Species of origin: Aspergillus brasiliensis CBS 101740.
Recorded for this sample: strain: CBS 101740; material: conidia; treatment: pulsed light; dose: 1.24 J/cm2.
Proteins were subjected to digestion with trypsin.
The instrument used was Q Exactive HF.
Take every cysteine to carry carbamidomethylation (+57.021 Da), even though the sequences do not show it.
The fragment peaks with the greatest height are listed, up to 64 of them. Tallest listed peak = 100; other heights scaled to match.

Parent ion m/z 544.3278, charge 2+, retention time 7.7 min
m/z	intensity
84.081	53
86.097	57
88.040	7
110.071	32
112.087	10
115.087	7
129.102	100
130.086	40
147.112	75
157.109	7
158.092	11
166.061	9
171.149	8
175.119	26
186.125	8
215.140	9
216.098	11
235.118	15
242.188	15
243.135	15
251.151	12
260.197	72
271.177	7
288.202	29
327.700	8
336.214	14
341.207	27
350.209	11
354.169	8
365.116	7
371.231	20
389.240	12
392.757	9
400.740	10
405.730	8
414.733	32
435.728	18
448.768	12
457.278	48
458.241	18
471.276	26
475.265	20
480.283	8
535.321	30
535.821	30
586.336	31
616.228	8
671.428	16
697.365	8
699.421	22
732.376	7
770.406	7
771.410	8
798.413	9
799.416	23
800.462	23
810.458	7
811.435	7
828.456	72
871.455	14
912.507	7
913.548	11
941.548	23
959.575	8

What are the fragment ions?
147.112 -> y1+ +K, 260.197 -> y2+ +L, 389.240 -> y3+ +E, 458.241 -> b4+, 586.336 -> b5+ +K, 699.421 -> b6+ +I, 350.209 -> b6++, 828.456 -> b7+ +E, 414.733 -> b7++, 941.548 -> b8+ +L, 471.276 -> b8++, 129.102 -> y1-H2O+, 130.086 -> y1-NH3+, 242.188 -> y2-H2O+, 371.231 -> y3-H2O+, 913.548 -> y8-H2O+, 457.278 -> y8-H2O++, 341.207 -> b6-H2O++, 810.458 -> b7-H2O+, 811.435 -> b7-NH3+, 405.730 -> b7-H2O++, 800.462 -> a7+, 535.321 -> prec-H2O++, 535.821 -> prec-NH3++, 215.140 -> int IE-CO, 243.135 -> int IE, 84.081 -> imm K-NH3, 86.097 -> imm L/I, 112.087 -> imm R-NH3

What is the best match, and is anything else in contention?
* RATEKIELK, 0.95